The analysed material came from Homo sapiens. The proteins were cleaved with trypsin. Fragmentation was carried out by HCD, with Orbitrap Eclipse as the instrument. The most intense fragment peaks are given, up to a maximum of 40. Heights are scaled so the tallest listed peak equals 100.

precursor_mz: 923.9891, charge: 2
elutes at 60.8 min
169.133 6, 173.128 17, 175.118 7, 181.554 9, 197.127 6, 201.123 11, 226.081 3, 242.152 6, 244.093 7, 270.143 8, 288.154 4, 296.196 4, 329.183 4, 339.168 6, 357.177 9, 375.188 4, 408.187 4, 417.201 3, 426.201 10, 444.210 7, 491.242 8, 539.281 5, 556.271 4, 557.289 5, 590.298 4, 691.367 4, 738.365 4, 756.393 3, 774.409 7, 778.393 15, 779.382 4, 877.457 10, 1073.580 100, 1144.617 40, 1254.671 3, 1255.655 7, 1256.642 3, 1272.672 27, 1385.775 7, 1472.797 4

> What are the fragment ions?
y_1 at 175.118, y_4 at 491.242, y_5 at 590.298, y_6 at 691.367, y_7 at 778.393, y_8 at 877.457, y_10 at 1073.580, y_11 at 1144.617, y_12 at 1272.672, y_13 at 1385.775, y_14 at 1472.797, b_2 at 201.123, b_3 at 288.154, b_4 at 375.188, b_8 at 774.409, y_12-H2O at 1254.671, y_12-NH3 at 1255.655, b_3-H2O at 270.143, b_4-H2O at 357.177, b_5-H2O at 444.210, b_6-H2O at 557.289, b_8-H2O at 756.393, a_2 at 173.128, internal-PV-CO at 169.133, internal-PV at 197.127, internal-LQ at 242.152, internal-PVV at 296.196, internal-SLQ at 329.183

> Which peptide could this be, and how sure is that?
SLSSSLQAPVVSTVGMQR
Confidence: firm, 99%

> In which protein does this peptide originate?
Keratin, type I cytoskeletal 20 (KRT20, P35900), residues 11 to 28.